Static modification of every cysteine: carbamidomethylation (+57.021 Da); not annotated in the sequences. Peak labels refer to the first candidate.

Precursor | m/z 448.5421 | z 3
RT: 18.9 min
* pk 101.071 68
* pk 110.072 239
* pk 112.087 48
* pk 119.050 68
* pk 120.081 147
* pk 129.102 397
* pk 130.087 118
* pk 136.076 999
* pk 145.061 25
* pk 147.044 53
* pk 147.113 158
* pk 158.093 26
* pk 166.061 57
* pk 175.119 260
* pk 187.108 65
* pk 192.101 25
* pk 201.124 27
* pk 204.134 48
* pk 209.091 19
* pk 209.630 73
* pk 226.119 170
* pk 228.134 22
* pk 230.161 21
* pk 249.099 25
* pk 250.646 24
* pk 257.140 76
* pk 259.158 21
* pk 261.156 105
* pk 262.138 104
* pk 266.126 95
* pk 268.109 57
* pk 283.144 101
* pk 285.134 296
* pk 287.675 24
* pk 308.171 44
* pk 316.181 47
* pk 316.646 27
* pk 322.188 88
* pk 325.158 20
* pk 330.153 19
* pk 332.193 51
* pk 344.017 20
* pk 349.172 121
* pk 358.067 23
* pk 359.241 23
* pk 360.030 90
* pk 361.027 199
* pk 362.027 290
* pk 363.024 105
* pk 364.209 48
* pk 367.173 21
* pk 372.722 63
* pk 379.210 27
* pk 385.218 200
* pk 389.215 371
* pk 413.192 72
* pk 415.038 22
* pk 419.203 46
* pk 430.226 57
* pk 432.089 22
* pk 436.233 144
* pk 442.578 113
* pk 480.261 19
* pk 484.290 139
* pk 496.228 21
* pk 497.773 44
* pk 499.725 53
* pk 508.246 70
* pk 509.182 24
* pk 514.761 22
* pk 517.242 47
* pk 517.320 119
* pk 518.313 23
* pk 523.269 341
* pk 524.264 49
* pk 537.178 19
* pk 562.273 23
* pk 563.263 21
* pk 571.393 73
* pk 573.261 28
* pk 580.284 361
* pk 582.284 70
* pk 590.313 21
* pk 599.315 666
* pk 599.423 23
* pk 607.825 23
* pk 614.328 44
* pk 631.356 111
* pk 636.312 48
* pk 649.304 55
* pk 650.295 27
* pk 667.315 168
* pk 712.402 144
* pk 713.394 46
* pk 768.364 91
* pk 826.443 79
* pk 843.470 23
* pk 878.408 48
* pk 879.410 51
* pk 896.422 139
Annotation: 175.119 -> y1, 322.188 -> y2, 436.233 -> y3, 523.269 -> y4, 262.138 -> y4^2, 580.284 -> y5, 667.315 -> y6, 768.364 -> y7, 896.422 -> y8, 517.242 -> y9^2, 158.093 -> y1-17, 419.203 -> y3-17, 562.273 -> y5-18, 563.263 -> y5-17, 649.304 -> y6-18, 650.295 -> y6-17, 325.158 -> y6-18^2, 878.408 -> y8-18, 330.153 -> b5-18^2, 283.144 -> a2, 367.173 -> internal HQT, 413.192 -> internal FHQ, 101.071 -> imm. Q, 110.072 -> imm. H, 112.087 -> imm. R-17, 120.081 -> imm. F, 136.076 -> imm. Y, 879.410 -> y8-18 13C
Leading candidate: YFHQTSGSNFR
Assignment confidence: 99%
Formula: C60H82N18O18; Calculated mass: 1342.6054 Da; Share of listed intensity explained: 38%; Bond coverage: 9 of 10; From protein: 3-amino-5-hydroxybenzoic acid synthase (gdnA, Q0RS85); Organism: Frankia alni; Measured neutral mass: 1342.604 Da
Looks chimeric with: RIDVDLNKGAGGK (3+), giving 147.113 -> y1, 204.134 -> y2, 261.156 -> y3, 332.193 -> y4, 385.218 -> b3, 389.215 -> y5, 484.290 -> b4, 599.315 -> b5, 631.356 -> y7, 712.402 -> b6, 826.443 -> b7

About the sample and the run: Sample species: Frankia alni ACN14a. Sample conditions: strain: ACN14a. Protein digestion was performed with trypsin. Source instrument: Q Exactive.